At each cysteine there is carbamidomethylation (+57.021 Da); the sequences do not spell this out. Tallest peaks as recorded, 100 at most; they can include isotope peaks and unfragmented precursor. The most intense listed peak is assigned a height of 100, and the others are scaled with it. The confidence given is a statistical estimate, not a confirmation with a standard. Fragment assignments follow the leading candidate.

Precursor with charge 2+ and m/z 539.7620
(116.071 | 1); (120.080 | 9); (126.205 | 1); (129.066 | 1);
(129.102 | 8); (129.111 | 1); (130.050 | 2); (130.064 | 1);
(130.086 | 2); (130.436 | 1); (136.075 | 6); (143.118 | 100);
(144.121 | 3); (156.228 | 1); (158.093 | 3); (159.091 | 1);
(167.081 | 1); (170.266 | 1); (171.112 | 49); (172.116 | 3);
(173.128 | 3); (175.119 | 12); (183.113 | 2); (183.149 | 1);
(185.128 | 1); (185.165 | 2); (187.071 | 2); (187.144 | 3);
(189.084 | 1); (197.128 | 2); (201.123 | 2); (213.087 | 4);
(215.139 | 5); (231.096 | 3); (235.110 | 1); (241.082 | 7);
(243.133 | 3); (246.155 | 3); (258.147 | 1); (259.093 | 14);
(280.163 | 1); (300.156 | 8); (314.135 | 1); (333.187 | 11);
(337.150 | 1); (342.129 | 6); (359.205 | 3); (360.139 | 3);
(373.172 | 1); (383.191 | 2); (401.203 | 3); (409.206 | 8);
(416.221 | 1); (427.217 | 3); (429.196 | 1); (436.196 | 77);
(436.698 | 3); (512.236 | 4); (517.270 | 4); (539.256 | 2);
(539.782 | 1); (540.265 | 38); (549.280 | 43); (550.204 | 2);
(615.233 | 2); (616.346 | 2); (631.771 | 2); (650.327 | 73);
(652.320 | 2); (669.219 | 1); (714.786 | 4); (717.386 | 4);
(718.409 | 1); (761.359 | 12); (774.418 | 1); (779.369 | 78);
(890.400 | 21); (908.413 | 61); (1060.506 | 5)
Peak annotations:
175.119  y1 +R
549.280  y4 +TWS
650.327  y5 +T
779.369  y6 +E
187.071  b2 +EG
300.156  b3 +L
429.196  b4 +E
158.093  y1-NH3
761.359  y6-H2O
512.236  b5-H2O
401.203  a4
159.091  Imm-W
Plausible peptides:
- EGLETTWSR: firm, 98%
Mods: none
Chemical formula: C46H71N13O17
Precursor mass error: +0.3 ppm
Backbone bonds with an ion: 5 of 8
Neutral mass: 1077.509 Da
Cleavage: one end was not made by the enzyme
Residues whose order the peaks leave open: E1-G2, T6-S8

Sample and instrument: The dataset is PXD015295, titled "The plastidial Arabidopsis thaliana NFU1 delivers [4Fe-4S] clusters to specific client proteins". The sample analysed here came from Arabidopsis thaliana. Sample conditions: material: seedlings; time: 14 days; extract: anti-GFP co-immunoprecipitate. Protease: trypsin. The instrument was Q Exactive. Charge deconvolution was applied to those fragments whose charge was readable.